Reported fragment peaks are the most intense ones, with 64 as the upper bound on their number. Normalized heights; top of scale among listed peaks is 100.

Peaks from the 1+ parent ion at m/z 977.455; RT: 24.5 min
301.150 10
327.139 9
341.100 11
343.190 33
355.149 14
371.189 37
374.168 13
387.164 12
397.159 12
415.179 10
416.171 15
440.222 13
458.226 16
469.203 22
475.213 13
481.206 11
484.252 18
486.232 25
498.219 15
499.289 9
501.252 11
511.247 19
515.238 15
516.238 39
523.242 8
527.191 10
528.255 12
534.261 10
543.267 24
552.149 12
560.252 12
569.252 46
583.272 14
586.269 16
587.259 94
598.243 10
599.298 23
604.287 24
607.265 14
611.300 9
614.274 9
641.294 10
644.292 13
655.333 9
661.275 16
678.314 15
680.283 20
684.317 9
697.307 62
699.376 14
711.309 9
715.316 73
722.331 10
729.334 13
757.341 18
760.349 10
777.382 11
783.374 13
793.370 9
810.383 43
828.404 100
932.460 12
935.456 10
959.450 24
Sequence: EQLSEGALM
Estimated confidence: 45%
Also possible: AEVADTQLM (prob. 45%)
More than one peptide fits the precursor and some of the fragments.
Observed mass: 976.448 Da
Fragment ions for the leading candidate:
343.190	a3
371.189	b3
440.222	b4-H2O
458.226	b4
569.252	b5-H2O
587.259	b5
607.265	y6
644.292	b6
697.307	b7-H2O
715.316	b7
810.383	b8-H2O
828.404	b8
959.450	parent-H2O

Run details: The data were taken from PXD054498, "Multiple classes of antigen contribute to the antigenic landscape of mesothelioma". The sample was sourced from Homo sapiens. The peptides were not produced by a protease digestion step. The instrument in this experiment was Bruker Daltonics timsTOF series.